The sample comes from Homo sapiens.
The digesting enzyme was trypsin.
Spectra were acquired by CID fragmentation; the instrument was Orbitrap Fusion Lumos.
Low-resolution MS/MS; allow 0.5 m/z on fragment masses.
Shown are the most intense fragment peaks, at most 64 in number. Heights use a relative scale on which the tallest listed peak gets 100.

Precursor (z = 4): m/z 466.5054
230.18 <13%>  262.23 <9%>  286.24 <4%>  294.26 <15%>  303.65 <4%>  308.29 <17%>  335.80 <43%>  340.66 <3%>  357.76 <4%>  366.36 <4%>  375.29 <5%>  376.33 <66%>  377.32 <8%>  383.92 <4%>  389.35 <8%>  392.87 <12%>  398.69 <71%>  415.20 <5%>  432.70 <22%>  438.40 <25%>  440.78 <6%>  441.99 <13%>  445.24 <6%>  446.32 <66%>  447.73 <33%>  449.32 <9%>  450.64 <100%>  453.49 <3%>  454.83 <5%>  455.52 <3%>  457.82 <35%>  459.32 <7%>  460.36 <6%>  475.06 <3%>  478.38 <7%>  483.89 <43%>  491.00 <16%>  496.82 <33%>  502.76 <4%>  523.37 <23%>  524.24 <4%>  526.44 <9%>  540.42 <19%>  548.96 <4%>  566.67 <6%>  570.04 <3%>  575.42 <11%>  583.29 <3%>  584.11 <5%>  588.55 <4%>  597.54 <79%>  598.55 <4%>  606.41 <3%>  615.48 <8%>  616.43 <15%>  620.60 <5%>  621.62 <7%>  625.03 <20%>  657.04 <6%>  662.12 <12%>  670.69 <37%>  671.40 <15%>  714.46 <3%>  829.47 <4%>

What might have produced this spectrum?
1. (tmt)-FTHVDHINFM(ox)K(tmt) (prob. 0.99)

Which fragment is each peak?
b8²⁺ = 597.54, b8³⁺ = 398.69, y1 = 376.33, b6²⁺ = 483.89, y3²⁺ = 335.80, y3 or b9²⁺ = 670.69, b9³⁺ = 447.73, y2 = 523.37, y8²⁺ = 625.03, b7²⁺ = 540.42, b3²⁺ = 308.29, b9-H2O²⁺ = 662.12, y4²⁺ or b8-H2O³⁺ = 392.87, y7²⁺ = 575.42, y2²⁺ = 262.23, y5²⁺ = 449.32, b3 = 615.48, b2 = 478.38, b5 = 829.47, y2 isotope = 524.24, b4 = 714.46